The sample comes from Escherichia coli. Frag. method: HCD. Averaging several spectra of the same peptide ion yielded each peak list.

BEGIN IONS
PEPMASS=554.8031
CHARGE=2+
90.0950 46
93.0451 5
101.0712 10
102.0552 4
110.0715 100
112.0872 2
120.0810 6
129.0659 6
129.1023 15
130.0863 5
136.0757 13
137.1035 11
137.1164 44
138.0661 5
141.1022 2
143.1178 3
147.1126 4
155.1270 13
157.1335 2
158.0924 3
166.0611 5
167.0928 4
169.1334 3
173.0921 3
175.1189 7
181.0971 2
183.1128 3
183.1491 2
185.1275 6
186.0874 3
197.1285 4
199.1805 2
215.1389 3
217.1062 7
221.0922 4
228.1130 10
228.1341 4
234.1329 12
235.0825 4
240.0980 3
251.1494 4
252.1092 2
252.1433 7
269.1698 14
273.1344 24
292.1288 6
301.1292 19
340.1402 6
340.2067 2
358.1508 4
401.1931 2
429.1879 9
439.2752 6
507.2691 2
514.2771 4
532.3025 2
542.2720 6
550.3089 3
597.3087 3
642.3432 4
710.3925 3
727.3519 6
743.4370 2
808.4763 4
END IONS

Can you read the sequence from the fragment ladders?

Precursor (2+) at m/z 554.8031: neutral mass 1107.592 Da.

Reading from the C-terminal end, the y series starts at water plus a proton (19.018):
y1 155.1270: +136.1092 = K(+8.01)
y2 269.1698: +114.0428 = N
y4 439.2752: +170.1054 = tentatively A + V, or G + L/I, order unknown
y? 808.4763: +369.2011 = a gap that this step does not resolve
Gap from the last y ion to MH+: 300.12 = tentatively H + Y, or N + W, order unknown

Stepping through the b ions from the N-terminus, beginning from a proton (1.007):
b2 301.1292: +300.1219 = tentatively H + Y, or N + W, order unknown
b3 358.1508: +57.0216 = G
b4 429.1879: +71.0371 = A
b5 542.2720: +113.0841 = L/I
b7 727.3519: +185.0799 = tentatively A + N, or G + Q, order unknown
Delta (MH+ - H2O - last b): 363.24 = a gap that this step does not resolve

Given the precursor mass, the b ion at 542.2720 and the y ion at 439.2752 break bonds that are 128.06 apart: Q
Given the precursor mass, the b ion at 727.3519 and the y ion at 439.2752 break bonds that are 57.02 apart: G
Given the precursor mass, the b ion at 727.3519 and the y ion at 269.1698 break bonds that are 113.08 apart: L/I

Sequence with mass gaps: <gap 300.1219>GALQGLNK[Label:13C(6)15N(2)]. Leu and Ile weigh the same, so both are written L.

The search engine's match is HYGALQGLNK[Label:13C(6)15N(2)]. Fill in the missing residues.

The gap of 300.1219 is HY, calculated 300.122.
Whole peptide: calculated 1107.592 Da, measured 1107.592.

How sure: 99%
Peak identities:
- 110.07: imm(H)
- 137.12: y1-H2O
- 273.13: a2
- 301.13: b2
- 269.17: y2
- 155.13: y1
- 136.08: imm(Y)
- 101.07: imm(Q)
- 429.19: b4
- 252.14: y2-NH3
- 439.28: y4
- 542.27: b5
- 129.07: internal GA
- 185.13: internal AL
- 292.13: internal YGA
- 340.14: b3-H2O
- 727.35: b7
- 808.48: y8
- 221.09: internal YG
- 228.13: internal LN
- 514.28: a5
- 358.15: b3
- 186.09: internal QG
- 158.09: internal QG-CO
- 550.31: y5-NH3
- 157.13: internal AL-CO
- 401.19: a4